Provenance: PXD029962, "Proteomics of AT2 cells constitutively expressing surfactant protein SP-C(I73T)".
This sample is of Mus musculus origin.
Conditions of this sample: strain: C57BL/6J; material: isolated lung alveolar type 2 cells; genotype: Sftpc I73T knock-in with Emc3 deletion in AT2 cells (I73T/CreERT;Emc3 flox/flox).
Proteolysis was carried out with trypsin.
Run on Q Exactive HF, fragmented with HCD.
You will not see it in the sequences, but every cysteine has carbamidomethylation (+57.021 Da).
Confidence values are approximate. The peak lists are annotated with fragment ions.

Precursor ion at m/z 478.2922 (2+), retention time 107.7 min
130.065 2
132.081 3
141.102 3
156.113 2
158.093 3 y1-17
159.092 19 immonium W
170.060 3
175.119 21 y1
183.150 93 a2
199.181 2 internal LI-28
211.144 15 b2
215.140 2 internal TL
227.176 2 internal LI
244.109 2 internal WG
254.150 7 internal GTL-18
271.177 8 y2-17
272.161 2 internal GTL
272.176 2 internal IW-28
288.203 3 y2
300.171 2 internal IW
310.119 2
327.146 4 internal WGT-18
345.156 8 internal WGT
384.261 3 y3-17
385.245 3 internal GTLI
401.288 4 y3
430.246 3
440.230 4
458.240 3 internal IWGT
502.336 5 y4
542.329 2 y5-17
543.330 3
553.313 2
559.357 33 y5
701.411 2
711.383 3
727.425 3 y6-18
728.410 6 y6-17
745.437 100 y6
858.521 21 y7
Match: PIWGTLIR
Assignment confidence: firm
Molecular formula: C46H74N12O10 | Calculated monoisotopic mass: 954.5651 Da | Precursor error: +5.0 ppm | Share of listed intensity explained: 92% | Bond coverage: 7 of 7 | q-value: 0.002 | From protein: Lysophosphatidylcholine acyltransferase 1 (Lpcat1, Q3TFD2) | Neutral mass: 954.570 Da | Specificity: one end was not made by the enzyme | Residues the ladder does not order: none